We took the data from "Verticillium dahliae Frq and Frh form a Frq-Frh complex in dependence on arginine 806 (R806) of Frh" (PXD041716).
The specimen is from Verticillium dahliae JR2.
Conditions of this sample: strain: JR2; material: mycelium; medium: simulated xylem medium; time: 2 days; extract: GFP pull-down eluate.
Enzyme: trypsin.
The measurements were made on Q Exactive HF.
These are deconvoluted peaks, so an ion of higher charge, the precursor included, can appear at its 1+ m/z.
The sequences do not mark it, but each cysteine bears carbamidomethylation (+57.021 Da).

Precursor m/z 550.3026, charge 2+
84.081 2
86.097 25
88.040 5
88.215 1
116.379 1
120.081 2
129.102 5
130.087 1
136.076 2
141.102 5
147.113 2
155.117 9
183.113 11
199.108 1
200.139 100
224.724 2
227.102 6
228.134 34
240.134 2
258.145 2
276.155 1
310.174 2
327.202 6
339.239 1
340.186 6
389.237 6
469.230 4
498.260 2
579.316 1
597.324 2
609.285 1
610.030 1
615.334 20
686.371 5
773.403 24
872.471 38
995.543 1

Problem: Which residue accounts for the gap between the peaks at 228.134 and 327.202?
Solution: Subtraction gives 99.068, which matches the residue mass of valine (V) (99.068).

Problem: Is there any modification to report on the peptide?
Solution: No modifications to list.

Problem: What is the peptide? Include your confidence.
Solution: NIVSAPELEK
Probability: 99%
Next best: none

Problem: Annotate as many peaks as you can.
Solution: 147.11 y1; 276.16 y2; 389.24 y3; 615.33 y5; 686.37 y6; 773.40 y7; 872.47 y8; 228.13 b2; 327.20 b3; 129.10 y1-H2O; 130.09 y1-NH3; 258.15 y2-H2O; 597.32 y5-H2O; 310.17 b3-NH3; 200.14 a2; 199.11 int PE-CO; 227.10 int PE; 340.19 int PEL; 469.23 int PELE; 84.08 K-NH3 immonium; 86.10 L/I immonium